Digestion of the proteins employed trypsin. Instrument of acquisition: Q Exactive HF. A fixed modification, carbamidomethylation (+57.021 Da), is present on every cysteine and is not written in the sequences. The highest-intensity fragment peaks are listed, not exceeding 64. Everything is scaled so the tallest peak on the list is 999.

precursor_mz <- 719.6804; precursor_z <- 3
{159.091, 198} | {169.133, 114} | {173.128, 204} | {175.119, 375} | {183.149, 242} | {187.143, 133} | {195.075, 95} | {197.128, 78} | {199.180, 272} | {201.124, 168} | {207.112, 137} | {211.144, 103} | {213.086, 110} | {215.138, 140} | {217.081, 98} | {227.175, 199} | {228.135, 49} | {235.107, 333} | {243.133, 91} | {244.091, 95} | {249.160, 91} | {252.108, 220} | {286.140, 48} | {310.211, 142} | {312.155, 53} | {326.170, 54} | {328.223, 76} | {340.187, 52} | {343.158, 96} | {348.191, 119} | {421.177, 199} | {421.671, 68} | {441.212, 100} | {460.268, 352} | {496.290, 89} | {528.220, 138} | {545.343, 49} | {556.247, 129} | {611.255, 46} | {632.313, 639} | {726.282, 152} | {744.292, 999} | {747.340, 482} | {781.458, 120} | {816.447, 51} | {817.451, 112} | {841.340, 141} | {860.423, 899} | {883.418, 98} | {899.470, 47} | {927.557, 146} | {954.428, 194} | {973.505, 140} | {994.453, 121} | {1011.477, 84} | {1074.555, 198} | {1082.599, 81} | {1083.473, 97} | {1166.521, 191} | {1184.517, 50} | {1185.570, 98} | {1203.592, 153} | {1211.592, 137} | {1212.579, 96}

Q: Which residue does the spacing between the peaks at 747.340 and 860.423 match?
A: They sit 113.083 apart, and that matches leucine or isoleucine (L/I) (residue mass 113.084).

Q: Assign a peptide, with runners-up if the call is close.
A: HNFETDPIETIIDGDWVR
Conf.: firm, 99%

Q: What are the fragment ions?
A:
- 159.091: imm. W
- 175.119: y1
- 183.149: internal PI-CO
- 187.143: internal TI-CO
- 197.128: internal TI-H2O
- 199.180: internal II-CO
- 211.144: internal PI
- 213.086: internal DP
- 215.138: internal TI
- 217.081: internal TD
- 227.175: internal II
- 243.133: internal IE
- 252.108: b2
- 286.140: internal IDG
- 310.211: internal TII-H2O
- 326.170: internal DPI
- 328.223: internal TII
- 340.187: internal PIE
- 421.177: b7++
- 460.268: y3
- 528.220: b4
- 611.255: b5-H2O
- 632.313: y5
- 726.282: b6-H2O
- 744.292: b6
- 747.340: y6
- 841.340: b7
- 860.423: y7
- 954.428: b8
- 973.505: y8
- 1074.555: y9
- 1083.473: b9
- 1184.517: b10
- 1203.592: y10

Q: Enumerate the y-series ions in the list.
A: y1, y3, y5, y6, y7, y8, y9 and y10.